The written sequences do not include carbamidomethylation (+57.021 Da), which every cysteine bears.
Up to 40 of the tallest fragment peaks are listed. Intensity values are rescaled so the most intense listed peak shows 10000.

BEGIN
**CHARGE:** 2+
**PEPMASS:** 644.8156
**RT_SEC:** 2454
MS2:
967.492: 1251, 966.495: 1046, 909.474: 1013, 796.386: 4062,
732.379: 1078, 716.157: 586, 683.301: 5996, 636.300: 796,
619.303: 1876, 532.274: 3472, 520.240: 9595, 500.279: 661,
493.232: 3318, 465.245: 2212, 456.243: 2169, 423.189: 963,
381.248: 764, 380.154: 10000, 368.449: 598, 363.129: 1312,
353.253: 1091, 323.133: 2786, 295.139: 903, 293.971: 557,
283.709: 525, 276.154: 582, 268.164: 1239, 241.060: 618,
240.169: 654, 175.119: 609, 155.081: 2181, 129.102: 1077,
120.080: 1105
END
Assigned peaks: y2 at 276.154, y3 at 423.189, y4 at 520.240, y5 at 683.301, y6 at 796.386, y7 at 909.474, y8 at 966.495, y9²⁺ at 532.274, b3 at 323.133, b4 at 380.154, b5 at 493.232, y1-H2O at 129.102, y4-CH4SO at 456.243, y5-CH4SO at 619.303, y9-CH4SO²⁺ at 500.279, b4-NH3 at 363.129, a3 at 295.139, a5 at 465.245, precursor-NH3²⁺ at 636.300, int(PG) at 155.081, int(PGL) at 268.164, int(PGLL) at 381.248, y8 13C at 967.492
Leading candidate: [-17.0265]-QNPGLLYPM[+15.9949]EK (0.99)
Modified residues: cyclisation to pyroglutamate on the N-terminus and oxidation on M9
Molecular formula: C58H89N13O18S
Theoretical neutral mass: 1287.6169 Da
Explained intensity: 89%
Bonds covered: 8 of 10
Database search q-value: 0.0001
Protein: FACT complex subunit SSRP1-A (hmg-4, P41848)

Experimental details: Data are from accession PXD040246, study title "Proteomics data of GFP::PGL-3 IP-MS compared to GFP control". In terms of species, the sample is from Caenorhabditis elegans. Sample details: material: embryos; treatment: heat stress (26 °C); extract: GFP-Trap immunoprecipitation. Protease for the digest: trypsin. Fragmentation was carried out by HCD, with Orbitrap Exploris 480 as the instrument.